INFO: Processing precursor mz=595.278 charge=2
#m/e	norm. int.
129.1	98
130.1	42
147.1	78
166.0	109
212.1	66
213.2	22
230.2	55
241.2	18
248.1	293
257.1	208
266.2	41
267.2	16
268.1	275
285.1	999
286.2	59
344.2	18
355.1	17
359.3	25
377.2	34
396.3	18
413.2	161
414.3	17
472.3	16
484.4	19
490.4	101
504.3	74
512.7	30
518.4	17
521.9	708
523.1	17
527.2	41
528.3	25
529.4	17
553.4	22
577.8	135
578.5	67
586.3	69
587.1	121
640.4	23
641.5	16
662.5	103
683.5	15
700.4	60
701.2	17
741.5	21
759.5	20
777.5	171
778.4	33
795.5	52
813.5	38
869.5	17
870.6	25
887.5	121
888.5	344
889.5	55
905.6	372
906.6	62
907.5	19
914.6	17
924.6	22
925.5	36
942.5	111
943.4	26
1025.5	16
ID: FHQDGDLETK
ID confidence: 0.99
Modifications: none; Elemental formula: C51H76N14O19; Theoretical neutral mass: 1188.5411 Da; Explained intensity: 80%; Bond coverage: 8 of 9; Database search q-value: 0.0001; Order taken from the database: G5-D6
Explained peaks:
ion	m/z
y1-18	129.1
y1	147.1
y2-18	230.2
y2	248.1
a2	257.1
b2-17	268.1
b2	285.1
y3-18	359.3
y3	377.2
b3	413.2
b3 iso1	414.3
y4	490.4
y9^2+	521.9
prec-18^2+	586.3
y6	662.5
b6	700.4
b6 iso1	701.2
y7-18	759.5
y7	777.5
y7 iso1	778.4
b7-18	795.5
b7	813.5
y8-18	887.5
y8-17	888.5
y8-17 iso1	889.5
y8	905.6
y8 iso1	906.6
b8-18	924.6
b8-17	925.5
b8	942.5
b8 iso1	943.4

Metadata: Organism: Methylorubrum extorquens PA1. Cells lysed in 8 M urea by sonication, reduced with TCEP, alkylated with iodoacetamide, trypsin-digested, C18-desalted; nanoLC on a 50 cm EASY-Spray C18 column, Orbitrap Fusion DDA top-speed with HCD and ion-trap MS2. Conditions of this sample: strain: PA1; material: bacterial cells. The digestion used trypsin. Mass spectrometer: Orbitrap Fusion. Fragmentation method: HCD. MS2 resolution: low (0.5 m/z tolerance).